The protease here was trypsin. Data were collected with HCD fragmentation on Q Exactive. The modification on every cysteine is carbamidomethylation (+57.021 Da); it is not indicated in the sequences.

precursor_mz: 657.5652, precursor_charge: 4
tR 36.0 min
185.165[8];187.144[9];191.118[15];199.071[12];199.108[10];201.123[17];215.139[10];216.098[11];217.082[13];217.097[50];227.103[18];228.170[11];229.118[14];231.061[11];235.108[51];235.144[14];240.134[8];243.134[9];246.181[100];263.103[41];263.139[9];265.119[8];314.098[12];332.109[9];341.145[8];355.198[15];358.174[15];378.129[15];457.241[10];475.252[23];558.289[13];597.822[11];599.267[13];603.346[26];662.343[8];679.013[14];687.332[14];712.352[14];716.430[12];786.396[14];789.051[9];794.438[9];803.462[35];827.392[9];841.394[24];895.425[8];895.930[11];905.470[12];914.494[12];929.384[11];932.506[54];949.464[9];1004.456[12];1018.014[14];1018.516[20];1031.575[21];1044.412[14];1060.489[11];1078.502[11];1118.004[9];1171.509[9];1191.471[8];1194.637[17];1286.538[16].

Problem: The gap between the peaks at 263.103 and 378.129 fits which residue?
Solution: Gap of 115.026 observed, consistent with residue mass 115.027 for aspartate (D).

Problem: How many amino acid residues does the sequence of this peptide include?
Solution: Residues: 22.

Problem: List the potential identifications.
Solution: FDDTNPEKEDIEYVESIKNDVK, 99%

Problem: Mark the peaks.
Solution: 199.071 (int. DT-H2O), 199.108 (int. PE-CO), 201.123 (int. SI), 215.139 (int. IE-CO), 216.098 (int. TN), 217.082 (int. DT), 227.103 (int. PE), 228.170 (y2-H2O), 229.118 (int. DI), 231.061 (int. DD), 235.108 (a2), 235.144 (int. YV-CO), 243.134 (int. IE), 246.181 (y2), 263.103 (b2), 263.139 (int. YV), 314.098 (int. DDT-H2O), 332.109 (int. DDT), 341.145 (int. NPE), 355.198 (int. PEK), 358.174 (int. KND), 378.129 (b3), 457.241 (y4-H2O), 475.252 (y4), 597.822 (y10++), 599.267 (int. PEKED), 603.346 (y5), 662.343 (y11++), 679.013 (y17+++), 712.352 (int. PEKEDI), 716.430 (y6), 789.051 (y20+++), 803.462 (y7), 827.392 (y21+++), 914.494 (y8-H2O), 932.506 (y8), 1018.014 (y17++), 1018.516 (y17++ isotope), 1031.575 (y9), 1191.471 (b10), 1194.637 (y10)

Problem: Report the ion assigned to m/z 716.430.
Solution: It is y6 at m/z 716.430: the last 6 residues (IKNDVK), charge 1+.